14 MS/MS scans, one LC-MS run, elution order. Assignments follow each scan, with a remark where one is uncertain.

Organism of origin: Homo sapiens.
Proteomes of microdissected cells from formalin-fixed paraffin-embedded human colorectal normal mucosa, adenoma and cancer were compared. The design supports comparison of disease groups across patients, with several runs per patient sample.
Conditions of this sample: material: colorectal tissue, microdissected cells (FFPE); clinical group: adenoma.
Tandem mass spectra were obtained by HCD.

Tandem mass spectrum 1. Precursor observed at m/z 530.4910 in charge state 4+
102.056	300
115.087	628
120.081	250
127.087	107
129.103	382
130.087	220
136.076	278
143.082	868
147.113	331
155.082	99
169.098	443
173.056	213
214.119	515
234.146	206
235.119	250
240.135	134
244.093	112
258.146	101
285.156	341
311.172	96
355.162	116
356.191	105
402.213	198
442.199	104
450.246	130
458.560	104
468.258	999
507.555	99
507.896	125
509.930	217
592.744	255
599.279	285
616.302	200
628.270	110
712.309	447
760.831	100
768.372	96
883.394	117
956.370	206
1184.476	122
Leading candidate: AAAAAADGPPAADGEDGQDPHSK (very strong)
Intensity explained: 82% | Observed mass: 2117.935 Da | Order not fixed by the main ion series: A6-G8, P10-A11, D13-E15, G17-D19, P20-H21
Peak labels: 147.113 [y1], 234.146 [y2], 468.258 [y4], 768.372 [y7], 883.394 [y8], 442.199 [y8(2+)], 1184.476 [y11], 592.744 [y11(2+)], 628.270 [y12(2+)], 712.309 [y14(2+)], 760.831 [y15(2+)], 507.555 [y15(3+)], 143.082 [b2], 214.119 [b3], 285.156 [b4], 356.191 [b5], 599.279 [b8], 129.103 [y1-18], 130.087 [y1-17], 450.246 [y4-18], 115.087 [a2], 127.087 [GP-28 internal], 155.082 [GP internal], 169.098 [PA internal], 173.056 [DG internal], 235.119 [PH internal], 240.135 [PAA internal], 244.093 [QD internal], 355.162 [PAAD internal], 102.056 [imm E]

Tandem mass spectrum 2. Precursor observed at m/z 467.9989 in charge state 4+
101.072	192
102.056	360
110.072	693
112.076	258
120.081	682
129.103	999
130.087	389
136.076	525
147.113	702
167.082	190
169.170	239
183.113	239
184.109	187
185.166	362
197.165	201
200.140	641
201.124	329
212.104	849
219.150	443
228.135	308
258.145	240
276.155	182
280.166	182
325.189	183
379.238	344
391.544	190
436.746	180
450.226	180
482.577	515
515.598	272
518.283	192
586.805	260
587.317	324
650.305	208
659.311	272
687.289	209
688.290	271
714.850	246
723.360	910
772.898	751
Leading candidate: PNIVGSEHYDVARGVQK (very strong)
Intensity explained: 68% | Observed mass: 1867.966 Da | Order not fixed by the main ion series: P1-N2, G5-E7, V11-Q16
Peak labels: 147.113 [y1], 379.238 [y7(2+)], 436.746 [y8(2+)], 518.283 [y9(2+)], 586.805 [y10(2+)], 391.544 [y10(3+)], 723.360 [y13(2+)], 482.577 [y13(3+)], 772.898 [y14(2+)], 515.598 [y14(3+)], 212.104 [b2], 325.189 [b3], 129.103 [y1-18], 130.087 [y1-17], 258.145 [y2-17], 714.850 [y13-17(2+)], 184.109 [a2], 200.140 [NI-28 internal], 228.135 [NI internal], 101.072 [imm Q], 102.056 [imm E], 110.072 [imm H], 136.076 [imm Y]

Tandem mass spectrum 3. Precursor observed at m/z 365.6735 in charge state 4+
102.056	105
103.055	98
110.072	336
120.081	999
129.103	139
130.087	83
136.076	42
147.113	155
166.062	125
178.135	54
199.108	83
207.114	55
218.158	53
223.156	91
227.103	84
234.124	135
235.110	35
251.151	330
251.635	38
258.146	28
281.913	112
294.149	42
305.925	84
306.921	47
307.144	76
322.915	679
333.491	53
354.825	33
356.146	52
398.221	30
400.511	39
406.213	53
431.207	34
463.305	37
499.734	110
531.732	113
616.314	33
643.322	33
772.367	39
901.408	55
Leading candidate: FLHPEEFEHM(ox)K (very strong)
Intensity explained: 50% | Observed mass: 1458.665 Da | Order not fixed by the main ion series: F1-L2, P4-E8
Peak labels: 147.113 [y1], 294.149 [y2], 431.207 [y3], 531.732 [y8(2+)], 354.825 [y8(3+)], 400.511 [y9(3+)], 398.221 [b3], 129.103 [y1-18], 130.087 [y1-17], 643.322 [y5-64], 772.367 [y6-64], 901.408 [y7-64], 499.734 [y8-64(2+)], 356.146 [PEE internal], 102.056 [imm E], 110.072 [imm H], 120.081 [imm F]

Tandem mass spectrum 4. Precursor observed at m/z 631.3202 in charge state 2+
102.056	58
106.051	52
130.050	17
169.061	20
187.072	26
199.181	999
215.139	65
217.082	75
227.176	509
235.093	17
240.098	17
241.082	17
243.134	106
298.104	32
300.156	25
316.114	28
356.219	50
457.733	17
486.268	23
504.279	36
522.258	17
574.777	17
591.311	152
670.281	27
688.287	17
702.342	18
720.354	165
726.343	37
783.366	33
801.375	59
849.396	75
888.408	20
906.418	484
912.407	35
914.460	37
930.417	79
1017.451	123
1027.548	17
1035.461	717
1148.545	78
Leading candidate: LLEGEESRLES (very strong)
Intensity explained: 92% | Observed mass: 1260.626 Da | Order not fixed by the main ion series: none
Peak labels: 106.051 [y1], 235.093 [y2], 504.279 [y4], 591.311 [y5], 720.354 [y6], 849.396 [y7], 906.418 [y8], 1035.461 [y9], 1148.545 [y10], 574.777 [y10(2+)], 227.176 [b2], 356.219 [b3], 914.460 [b8], 457.733 [b8(2+)], 1027.548 [b9], 217.082 [y2-18], 486.268 [y4-18], 702.342 [y6-18], 888.408 [y8-18], 1017.451 [y9-18], 199.181 [a2], 169.061 [EG-18 internal], 187.072 [EG internal], 215.139 [LE-28 internal], 243.134 [LE internal], 298.104 [EGE-18 internal], 300.156 [LEG internal], 316.114 [EGE internal], 102.056 [imm E]

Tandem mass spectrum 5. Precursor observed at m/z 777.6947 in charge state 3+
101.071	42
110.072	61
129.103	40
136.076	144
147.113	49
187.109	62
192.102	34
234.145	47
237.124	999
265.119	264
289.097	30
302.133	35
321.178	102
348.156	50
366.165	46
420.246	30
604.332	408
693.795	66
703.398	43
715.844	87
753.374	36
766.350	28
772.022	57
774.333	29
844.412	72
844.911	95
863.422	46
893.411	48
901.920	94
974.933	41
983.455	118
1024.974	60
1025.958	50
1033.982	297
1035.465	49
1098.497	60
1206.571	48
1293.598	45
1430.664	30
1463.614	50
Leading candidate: TYTYDSGIHSGANTC(cam)VPSVSSK (very strong)
Intensity explained: 87% | Observed mass: 2330.062 Da | Order not fixed by the main ion series: T1-Y2, S6-I8, G11-T14, P17-S18
Peak labels: 147.113 [y1], 234.145 [y2], 321.178 [y3], 420.246 [y4], 604.332 [y6], 703.398 [y7], 863.422 [y8], 1206.571 [y12], 1293.598 [y13], 1430.664 [y14], 715.844 [y14(2+)], 844.412 [y17(2+)], 901.920 [y18(2+)], 983.455 [y19(2+)], 1033.982 [y20(2+)], 265.119 [b2], 366.165 [b3], 129.103 [y1-18], 893.411 [y18-17(2+)], 974.933 [y19-17(2+)], 1024.974 [y20-18(2+)], 348.156 [b3-18], 237.124 [a2], 772.022 [precursor-17(3+)], 187.109 [SV internal], 110.072 [imm H], 136.076 [imm Y], 844.911 [y17(2+)+i]

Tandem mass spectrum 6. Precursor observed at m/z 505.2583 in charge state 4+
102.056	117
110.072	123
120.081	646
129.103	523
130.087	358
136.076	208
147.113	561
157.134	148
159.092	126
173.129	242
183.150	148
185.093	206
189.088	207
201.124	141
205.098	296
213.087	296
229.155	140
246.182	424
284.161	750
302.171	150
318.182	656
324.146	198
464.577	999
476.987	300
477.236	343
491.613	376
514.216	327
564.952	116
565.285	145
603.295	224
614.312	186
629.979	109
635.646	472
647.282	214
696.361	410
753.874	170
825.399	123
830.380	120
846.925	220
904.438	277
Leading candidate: LPDSVDWREKGC(cam)VTEVK (strong)
Intensity explained: 54% | Observed mass: 2017.004 Da | Order not fixed by the main ion series: S4-V5, W7-E15
Peak labels: 147.113 [y1], 246.182 [y2], 696.361 [y11(2+)], 464.577 [y11(3+)], 753.874 [y12(2+)], 846.925 [y14(2+)], 564.952 [y14(3+)], 904.438 [y15(2+)], 603.295 [y15(3+)], 635.646 [y16(3+)], 476.987 [y16(4+)], 129.103 [y1-18], 130.087 [y1-17], 229.155 [y2-17], 183.150 [a2], 514.216 [PDSVD internal], 102.056 [imm E], 159.092 [imm W], 477.236 [y16(4+)+i], 565.285 [y14(3+)+i]

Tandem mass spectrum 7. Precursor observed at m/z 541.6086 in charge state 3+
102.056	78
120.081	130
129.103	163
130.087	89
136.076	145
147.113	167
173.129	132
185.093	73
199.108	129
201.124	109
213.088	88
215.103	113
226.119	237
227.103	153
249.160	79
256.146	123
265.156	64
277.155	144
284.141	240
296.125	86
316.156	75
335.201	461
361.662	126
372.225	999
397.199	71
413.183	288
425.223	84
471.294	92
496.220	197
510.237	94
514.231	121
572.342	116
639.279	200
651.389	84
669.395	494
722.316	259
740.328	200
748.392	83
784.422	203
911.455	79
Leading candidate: PEPWETVDPTVPQK (very strong)
Intensity explained: 80% | Observed mass: 1621.804 Da | Order not fixed by the main ion series: P1-E2, P3-W4, P12-Q13
Peak labels: 147.113 [y1], 372.225 [y3], 471.294 [y4], 572.342 [y5], 669.395 [y6], 335.201 [y6(2+)], 784.422 [y7], 227.103 [b2], 510.237 [b4], 639.279 [b5], 740.328 [b6], 129.103 [y1-18], 130.087 [y1-17], 651.389 [y6-18], 722.316 [b6-18], 199.108 [a2], 173.129 [TV-28 internal], 185.093 [DP-28 internal], 201.124 [TV internal], 213.088 [DP internal], 215.103 [VD internal], 226.119 [PQ internal], 256.146 [PW-28 internal], 284.141 [PW internal], 413.183 [EPW internal], 514.231 [PWET internal], 102.056 [imm E]

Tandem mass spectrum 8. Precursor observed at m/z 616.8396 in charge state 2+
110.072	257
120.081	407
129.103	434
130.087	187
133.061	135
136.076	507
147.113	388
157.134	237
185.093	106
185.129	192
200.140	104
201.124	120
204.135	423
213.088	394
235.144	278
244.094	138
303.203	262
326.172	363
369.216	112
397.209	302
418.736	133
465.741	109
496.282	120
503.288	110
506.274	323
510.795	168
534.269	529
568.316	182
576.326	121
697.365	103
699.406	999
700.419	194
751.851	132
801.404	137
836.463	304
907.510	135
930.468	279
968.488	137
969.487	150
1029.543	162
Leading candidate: PDLAHPVAEVGK (very strong)
Intensity explained: 73% | Observed mass: 1231.665 Da | Order not fixed by the main ion series: P6-V7, A8-E9
Peak labels: 147.113 [y1], 204.135 [y2], 303.203 [y3], 503.288 [y5], 699.406 [y7], 836.463 [y8], 418.736 [y8(2+)], 907.510 [y9], 510.795 [y10(2+)], 568.316 [y11(2+)], 213.088 [b2], 326.172 [b3], 397.209 [b4], 534.269 [b5], 930.468 [b9], 465.741 [b9(2+)], 1029.543 [b10], 129.103 [y1-18], 130.087 [y1-17], 506.274 [b10-18(2+)], 185.093 [a2], 369.216 [a4], 157.134 [LA-28 internal], 185.129 [LA internal], 496.282 [PVAEV internal], 110.072 [imm H]

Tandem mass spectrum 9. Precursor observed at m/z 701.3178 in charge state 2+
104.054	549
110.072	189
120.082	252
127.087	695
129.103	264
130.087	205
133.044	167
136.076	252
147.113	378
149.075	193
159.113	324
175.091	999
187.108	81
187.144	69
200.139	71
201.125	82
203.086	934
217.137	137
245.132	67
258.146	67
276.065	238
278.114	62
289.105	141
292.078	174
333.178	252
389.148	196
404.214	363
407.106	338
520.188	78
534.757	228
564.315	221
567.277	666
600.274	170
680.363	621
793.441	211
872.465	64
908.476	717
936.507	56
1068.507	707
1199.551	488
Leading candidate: AMMC(cam)DIIYAGEK (very strong)
Intensity explained: 77% | Observed mass: 1400.621 Da | Order not fixed by the main ion series: A1-M2, G10-E11
Peak labels: 147.113 [y1], 333.178 [y3], 404.214 [y4], 567.277 [y5], 680.363 [y6], 793.441 [y7], 908.476 [y8], 1068.507 [y9], 534.757 [y9(2+)], 1199.551 [y10], 600.274 [y10(2+)], 203.086 [b2], 129.103 [y1-18], 130.087 [y1-17], 258.146 [y2-18], 175.091 [a2], 276.065 [C(cam)D internal], 292.078 [MC(cam) internal], 389.148 [C(cam)DI internal], 407.106 [MC(cam)D internal], 520.188 [MC(cam)DI internal], 104.054 [imm M], 133.044 [imm C(cam)], 136.076 [imm Y]

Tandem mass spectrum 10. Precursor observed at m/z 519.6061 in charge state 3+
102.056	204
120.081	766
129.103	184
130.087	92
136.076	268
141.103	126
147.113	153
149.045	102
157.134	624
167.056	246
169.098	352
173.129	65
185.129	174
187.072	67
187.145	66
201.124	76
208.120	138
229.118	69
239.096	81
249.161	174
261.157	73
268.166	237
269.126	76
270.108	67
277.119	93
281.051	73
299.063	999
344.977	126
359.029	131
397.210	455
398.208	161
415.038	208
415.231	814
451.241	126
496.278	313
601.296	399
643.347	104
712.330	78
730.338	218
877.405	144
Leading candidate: AIPAVEVFEGEPGNK (very strong)
Intensity explained: 69% | Observed mass: 1555.796 Da | Order not fixed by the main ion series: A1-I2, P3-V7, G10-E11, P12-G13
Peak labels: 147.113 [y1], 261.157 [y2], 415.231 [y4], 208.120 [y4(2+)], 601.296 [y6], 730.338 [y7], 877.405 [y8], 185.129 [b2], 129.103 [y1-18], 130.087 [y1-17], 398.208 [y4-17], 712.330 [y7-18], 157.134 [a2], 141.103 [PA-28 internal], 169.098 [PA internal], 187.072 [EG internal], 201.124 [VE-28 internal], 229.118 [VE internal], 268.166 [PAV internal], 269.126 [PGN internal], 277.119 [FE internal], 397.210 [PAVE internal], 496.278 [PAVEV internal], 643.347 [PAVEVF internal], 102.056 [imm E], 120.081 [imm F]

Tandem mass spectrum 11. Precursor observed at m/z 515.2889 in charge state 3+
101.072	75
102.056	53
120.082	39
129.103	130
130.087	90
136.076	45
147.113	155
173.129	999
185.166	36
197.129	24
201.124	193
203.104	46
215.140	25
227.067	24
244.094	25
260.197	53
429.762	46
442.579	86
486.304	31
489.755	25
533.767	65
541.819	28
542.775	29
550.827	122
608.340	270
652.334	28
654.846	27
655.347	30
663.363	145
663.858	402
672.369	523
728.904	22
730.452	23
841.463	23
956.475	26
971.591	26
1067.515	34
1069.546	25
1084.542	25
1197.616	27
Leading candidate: SLQDEIQRVTNIK (very strong)
Intensity explained: 83% | Observed mass: 1542.845 Da | Order not fixed by the main ion series: R8-N11
Peak labels: 147.113 [y1], 260.197 [y2], 730.452 [y6], 429.762 [y7(2+)], 971.591 [y8], 486.304 [y8(2+)], 550.827 [y9(2+)], 608.340 [y10(2+)], 672.369 [y11(2+)], 728.904 [y12(2+)], 201.124 [b2], 129.103 [y1-18], 130.087 [y1-17], 541.819 [y9-18(2+)], 663.363 [y11-18(2+)], 663.858 [y11-17(2+)], 173.129 [a2], 244.094 [QD internal], 101.072 [imm Q], 102.056 [imm E]

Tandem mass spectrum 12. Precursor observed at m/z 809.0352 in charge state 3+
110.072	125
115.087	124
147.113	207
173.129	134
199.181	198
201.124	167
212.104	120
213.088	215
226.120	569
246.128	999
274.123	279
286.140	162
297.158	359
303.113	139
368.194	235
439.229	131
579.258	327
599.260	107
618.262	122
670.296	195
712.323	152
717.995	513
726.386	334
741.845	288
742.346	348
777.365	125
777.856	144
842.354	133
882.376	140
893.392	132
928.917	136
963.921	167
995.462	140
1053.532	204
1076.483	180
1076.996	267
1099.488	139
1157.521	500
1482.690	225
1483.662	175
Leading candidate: C(cam)LPQAAAC(cam)APDLPAFSHGGFSHN (strong)
Intensity explained: 57% | Observed mass: 2424.084 Da | Order not fixed by the main ion series: C1-L2, P3-Q4, A5-C8, P10-L12, P13-F15, S16-H17, G18-N23
Peak labels: 618.262 [y6], 842.354 [y8], 1157.521 [y11], 579.258 [y11(2+)], 1482.690 [y14], 741.845 [y14(2+)], 777.365 [y15(2+)], 963.921 [y19(2+)], 1076.483 [y21(2+)], 717.995 [y21(3+)], 274.123 [b2], 246.128 [a2], 297.158 [PQA internal], 303.113 [AAC(cam) internal], 368.194 [PQAA internal], 439.229 [PQAAA internal], 599.260 [PQAAAC(cam) internal], 110.072 [imm H], 742.346 [y14(2+)+i]

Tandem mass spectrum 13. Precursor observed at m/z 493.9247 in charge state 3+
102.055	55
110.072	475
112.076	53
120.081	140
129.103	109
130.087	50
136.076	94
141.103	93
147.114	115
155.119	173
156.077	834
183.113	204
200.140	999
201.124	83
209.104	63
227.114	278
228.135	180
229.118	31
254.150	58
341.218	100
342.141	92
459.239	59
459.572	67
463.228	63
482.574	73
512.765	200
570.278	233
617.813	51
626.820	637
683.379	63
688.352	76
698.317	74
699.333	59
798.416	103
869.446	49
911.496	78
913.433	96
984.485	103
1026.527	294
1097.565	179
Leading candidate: NILDVARQ(deam)LNDAH (moderate) or NILDVARQLN(deam)DAH (very weak)
Localization is not certain.
Observed mass: 1478.752 Da
Peak labels (first sequence): 156.077 [y1], 227.114 [y2], 342.141 [y3], 698.317 [y6], 463.228 [y8(2+)], 512.765 [y9(2+)], 570.278 [y10(2+)], 626.820 [y11(2+)], 228.135 [b2], 341.218 [b3], 911.496 [b8], 209.104 [y2-18], 617.813 [y11-18(2+)], 200.140 [a2], 201.124 [LD-28 internal], 229.118 [LD internal], 110.072 [imm H]

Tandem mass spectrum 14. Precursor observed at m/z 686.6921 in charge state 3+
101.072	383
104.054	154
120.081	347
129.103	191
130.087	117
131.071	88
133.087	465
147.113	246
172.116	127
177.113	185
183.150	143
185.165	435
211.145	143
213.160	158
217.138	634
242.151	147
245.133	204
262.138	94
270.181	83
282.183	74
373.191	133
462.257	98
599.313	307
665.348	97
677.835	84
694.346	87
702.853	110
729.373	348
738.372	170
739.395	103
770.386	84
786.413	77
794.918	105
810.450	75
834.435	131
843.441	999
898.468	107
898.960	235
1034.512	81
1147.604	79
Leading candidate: MLQPLAQELEATRDSLDK (very strong)
Intensity explained: 66% | Observed mass: 2057.054 Da | Order not fixed by the main ion series: M1-L2, Q7-E8, E10-A11, T12-D14, S15-L16
Peak labels: 147.113 [y1], 262.138 [y2], 462.257 [y4], 834.435 [y7], 1034.512 [y9], 1147.604 [y10], 702.853 [y12(2+)], 738.372 [y13(2+)], 794.918 [y14(2+)], 843.441 [y15(2+)], 245.133 [b2], 373.191 [b3], 898.960 [b16(2+)], 129.103 [y1-18], 130.087 [y1-17], 694.346 [y12-17(2+)], 729.373 [y13-18(2+)], 898.468 [y16-18(2+)], 217.138 [a2], 183.150 [PL-28 internal], 211.145 [PL internal], 242.151 [LQ internal], 282.183 [PLA internal], 101.072 [imm Q], 104.054 [imm M]